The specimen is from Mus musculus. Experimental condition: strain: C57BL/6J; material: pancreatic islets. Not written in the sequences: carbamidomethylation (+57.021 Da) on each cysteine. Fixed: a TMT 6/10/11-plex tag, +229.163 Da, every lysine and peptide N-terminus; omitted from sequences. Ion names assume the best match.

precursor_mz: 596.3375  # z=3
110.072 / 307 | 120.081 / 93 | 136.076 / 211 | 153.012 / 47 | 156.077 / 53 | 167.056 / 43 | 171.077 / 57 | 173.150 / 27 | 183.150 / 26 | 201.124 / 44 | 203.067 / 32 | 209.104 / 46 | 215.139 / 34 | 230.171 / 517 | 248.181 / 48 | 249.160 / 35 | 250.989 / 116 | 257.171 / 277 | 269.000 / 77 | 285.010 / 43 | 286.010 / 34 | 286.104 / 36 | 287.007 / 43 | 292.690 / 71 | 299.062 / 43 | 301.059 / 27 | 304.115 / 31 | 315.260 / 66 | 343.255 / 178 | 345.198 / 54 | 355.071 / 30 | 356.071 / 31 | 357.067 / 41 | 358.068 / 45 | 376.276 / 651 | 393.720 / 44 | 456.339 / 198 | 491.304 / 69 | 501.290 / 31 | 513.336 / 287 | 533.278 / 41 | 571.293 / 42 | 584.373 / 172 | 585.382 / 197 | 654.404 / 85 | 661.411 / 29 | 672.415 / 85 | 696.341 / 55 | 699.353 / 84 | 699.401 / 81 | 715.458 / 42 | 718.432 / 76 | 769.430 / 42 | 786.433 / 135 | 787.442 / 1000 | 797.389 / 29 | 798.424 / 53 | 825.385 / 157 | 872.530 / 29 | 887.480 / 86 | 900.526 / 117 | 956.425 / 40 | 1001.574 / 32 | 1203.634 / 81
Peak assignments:
376.276,y1
343.255,b1
456.339,b2
585.382,b3
672.415,b4
787.442,b5
654.404,b4-H2O
769.430,b5-H2O
315.260,a1
203.067,int SD
110.072,H immonium
120.081,F immonium
230.171,whole tag
Matches:
1. IIESDHPFQNK picked at isotope +1 (confidence 85%)
Formula: C75[13C]8H130N18[15N]2O23 | Intensity explained: 50% | Backbone bonds with an ion: 6 of 10 | Neutral mass: 1785.991 Da (M+1 peak)